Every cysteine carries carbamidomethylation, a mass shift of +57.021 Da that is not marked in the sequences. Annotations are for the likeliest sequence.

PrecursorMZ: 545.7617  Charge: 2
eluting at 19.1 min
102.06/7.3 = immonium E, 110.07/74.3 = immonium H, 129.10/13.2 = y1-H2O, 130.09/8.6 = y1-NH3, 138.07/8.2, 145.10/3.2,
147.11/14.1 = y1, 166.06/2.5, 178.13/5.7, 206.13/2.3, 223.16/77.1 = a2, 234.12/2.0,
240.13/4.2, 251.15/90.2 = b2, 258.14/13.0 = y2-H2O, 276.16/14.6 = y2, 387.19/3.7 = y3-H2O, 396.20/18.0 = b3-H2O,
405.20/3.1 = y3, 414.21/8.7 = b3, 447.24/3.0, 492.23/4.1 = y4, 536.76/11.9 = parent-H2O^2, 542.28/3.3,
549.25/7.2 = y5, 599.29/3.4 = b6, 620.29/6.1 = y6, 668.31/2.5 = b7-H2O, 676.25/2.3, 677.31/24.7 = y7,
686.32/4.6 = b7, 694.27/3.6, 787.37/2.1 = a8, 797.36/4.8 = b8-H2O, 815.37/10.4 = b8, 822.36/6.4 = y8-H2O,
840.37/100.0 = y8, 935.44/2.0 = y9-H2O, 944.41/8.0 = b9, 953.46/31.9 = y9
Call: HLYGAGSEEK 0.99
Mods: none
Molecular formula: C47H71N13O17
Theoretical neutral mass: 1089.5091 Da
Precursor error: -0.2 ppm
Cleavages seen: 9 of 9
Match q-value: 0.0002
Protein: very-long-chain (3R)-3-hydroxyacyl-CoA dehydratase (BN1205_095400, B6K8J7)
Measured neutral mass: 1089.509 Da

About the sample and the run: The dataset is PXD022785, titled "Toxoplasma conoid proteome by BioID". The sample was sourced from Toxoplasma gondii RH. Conditions of this sample: strain: RH Δku80 TATi; material: tachyzoites; treatment: biotin; dose: 150 µM; time: 24 h; medium: ED1 medium in human foreskin fibroblasts; extract: streptavidin pulldown. Digestion enzyme: trypsin. The instrument was Q Exactive.